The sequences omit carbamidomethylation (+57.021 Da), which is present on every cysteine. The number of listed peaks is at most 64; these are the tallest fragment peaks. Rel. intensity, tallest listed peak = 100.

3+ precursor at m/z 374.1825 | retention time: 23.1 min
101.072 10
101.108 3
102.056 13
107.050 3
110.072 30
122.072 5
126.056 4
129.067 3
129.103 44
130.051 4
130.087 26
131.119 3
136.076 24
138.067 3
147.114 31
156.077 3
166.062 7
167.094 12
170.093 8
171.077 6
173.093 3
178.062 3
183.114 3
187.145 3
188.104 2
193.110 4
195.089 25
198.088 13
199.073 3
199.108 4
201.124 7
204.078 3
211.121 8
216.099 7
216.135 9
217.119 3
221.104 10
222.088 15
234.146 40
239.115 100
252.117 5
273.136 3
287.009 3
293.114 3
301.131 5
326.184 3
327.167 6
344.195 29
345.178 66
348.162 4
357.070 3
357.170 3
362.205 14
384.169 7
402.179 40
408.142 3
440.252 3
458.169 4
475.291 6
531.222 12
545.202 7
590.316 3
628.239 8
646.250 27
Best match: THYEDLQSK
Reliability: confident
Mods: none
Formula: C48H73N13O18
Calculated monoisotopic mass: 1119.5197 Da
Matched intensity: 79%
Backbone bonds with an ion: 7 of 8
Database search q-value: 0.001
From protein: Nucleoside diphosphate kinase (YNK1, Q5AG68)
Position in protein: 49-57
Species: Candida albicans
Assignments: 101.072 imm(Q), 101.108 imm(K), 102.056 imm(E), 110.072 imm(H), 129.103 y1-H2O, 130.087 y1-NH3, 136.076 imm(Y), 147.114 y1, 173.093 y3-NH3^2, 188.104 internal QS-CO, 198.088 internal QS-H2O, 211.121 a2, 216.099 internal QS, 216.135 y2-H2O, 217.119 y2-NH3, 221.104 b2-H2O, 234.146 y2, 239.115 b2, 273.136 internal HY-CO, 293.114 internal YE, 301.131 internal HY, 344.195 y3-H2O, 345.178 y3-NH3, 362.205 y3, 384.169 b3-H2O, 402.179 b3, 408.142 internal YED, 475.291 y4, 531.222 b4, 545.202 internal HYED, 590.316 y5, 628.239 b5-H2O, 646.250 b5

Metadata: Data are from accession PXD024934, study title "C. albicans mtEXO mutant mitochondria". The sample comes from Candida albicans. Sample details: material: isolated mitochondria; extract: FASP trypsin digest. The enzyme used for digestion was trypsin. Acquisition details: instrument LTQ Orbitrap Elite, fragmentation HCD.